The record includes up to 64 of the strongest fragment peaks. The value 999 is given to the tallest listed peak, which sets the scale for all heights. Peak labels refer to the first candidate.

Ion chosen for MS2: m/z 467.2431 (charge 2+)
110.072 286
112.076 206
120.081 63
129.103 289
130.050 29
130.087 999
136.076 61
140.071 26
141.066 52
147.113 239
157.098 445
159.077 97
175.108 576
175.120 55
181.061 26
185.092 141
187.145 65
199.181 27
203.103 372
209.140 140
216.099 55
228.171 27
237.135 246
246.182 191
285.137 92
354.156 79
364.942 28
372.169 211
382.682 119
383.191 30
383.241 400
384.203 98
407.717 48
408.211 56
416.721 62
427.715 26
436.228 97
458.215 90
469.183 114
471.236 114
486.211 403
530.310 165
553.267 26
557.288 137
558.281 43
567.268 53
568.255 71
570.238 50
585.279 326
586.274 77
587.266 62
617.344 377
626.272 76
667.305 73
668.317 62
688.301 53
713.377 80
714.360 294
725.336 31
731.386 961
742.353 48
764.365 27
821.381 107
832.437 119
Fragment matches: immonium H (110.072), immonium F (120.081), y1-H2O (129.103), y1-NH3 (130.087), y1 (147.113), a2 (175.108), b2-H2O (185.092), b2 (203.103), int HV-CO (209.140), int TN (216.099), y2-H2O (228.171), int HV (237.135), y2 (246.182), int FH (285.137), int SFH-H2O (354.156), int SFH (372.169), y3 (383.241), int FHV (384.203), y7-H2O++ (407.717), y7-NH3++ (408.211), y7++ (416.721), int SFHV (471.236), int NSFH (486.211), y4 (530.310), y5 (617.344), b6 (688.301), y6-H2O (713.377), y6-NH3 (714.360), y6 (731.386), y7 (832.437)
Putative IDs:
  TTNSFHVK (confidence 99%)
Mass error: +0.1 ppm
Share of listed intensity explained: 72%
Source protein: Host cell factor 2 (HCFC2, Q9Y5Z7)
Organism: Homo sapiens
Observed mass: 932.472 Da

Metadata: Species: Homo sapiens. Peptide fragmentation: HCD.